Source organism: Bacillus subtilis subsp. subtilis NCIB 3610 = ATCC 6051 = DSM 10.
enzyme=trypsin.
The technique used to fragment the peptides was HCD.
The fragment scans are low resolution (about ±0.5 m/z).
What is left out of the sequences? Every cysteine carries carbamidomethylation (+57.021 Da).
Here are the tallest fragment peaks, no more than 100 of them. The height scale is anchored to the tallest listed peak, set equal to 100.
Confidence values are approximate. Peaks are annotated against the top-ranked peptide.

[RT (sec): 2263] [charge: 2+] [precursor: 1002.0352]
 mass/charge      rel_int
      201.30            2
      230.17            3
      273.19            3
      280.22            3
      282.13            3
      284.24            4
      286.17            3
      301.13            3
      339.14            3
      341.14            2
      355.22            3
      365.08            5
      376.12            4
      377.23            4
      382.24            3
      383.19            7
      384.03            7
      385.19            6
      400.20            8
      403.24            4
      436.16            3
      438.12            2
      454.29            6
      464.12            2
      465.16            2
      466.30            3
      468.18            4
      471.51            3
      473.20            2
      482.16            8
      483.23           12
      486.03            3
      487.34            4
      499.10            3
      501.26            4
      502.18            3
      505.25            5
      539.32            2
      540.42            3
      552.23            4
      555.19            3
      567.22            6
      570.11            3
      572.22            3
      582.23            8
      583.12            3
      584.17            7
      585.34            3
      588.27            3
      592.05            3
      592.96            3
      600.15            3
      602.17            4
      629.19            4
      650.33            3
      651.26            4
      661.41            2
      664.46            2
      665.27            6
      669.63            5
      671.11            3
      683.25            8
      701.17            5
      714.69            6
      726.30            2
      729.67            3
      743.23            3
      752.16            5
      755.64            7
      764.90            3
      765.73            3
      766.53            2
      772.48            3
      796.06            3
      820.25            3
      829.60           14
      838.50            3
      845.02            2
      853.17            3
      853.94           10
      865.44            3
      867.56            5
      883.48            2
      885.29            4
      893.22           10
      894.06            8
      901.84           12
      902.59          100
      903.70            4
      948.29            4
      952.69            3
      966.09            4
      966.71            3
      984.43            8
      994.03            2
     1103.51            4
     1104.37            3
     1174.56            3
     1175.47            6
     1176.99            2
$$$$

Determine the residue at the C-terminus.
K (lysine).

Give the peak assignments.
505.25: y4 | 853.94: y15^2+ | 901.84: y16^2+ | 201.30: b2 | 482.16: b5 | 829.60: b8 | 487.34: y4-H2O | 893.22: y16-H2O^2+ | 280.22: b3-H2O | 664.46: b7-H2O | 454.29: a5

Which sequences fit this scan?
VTPPSTVFAAYNHLETKK [confident, 99%]

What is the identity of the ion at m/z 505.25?
The ion y4 gives the peak at m/z 505.25; it corresponds to the last 4 residues (ETKK), charge 1+.

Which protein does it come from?
Cephalosporin-C deacetylase (cah, P94388), residues 271 to 288.

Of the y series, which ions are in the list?
y4, y15 and y16.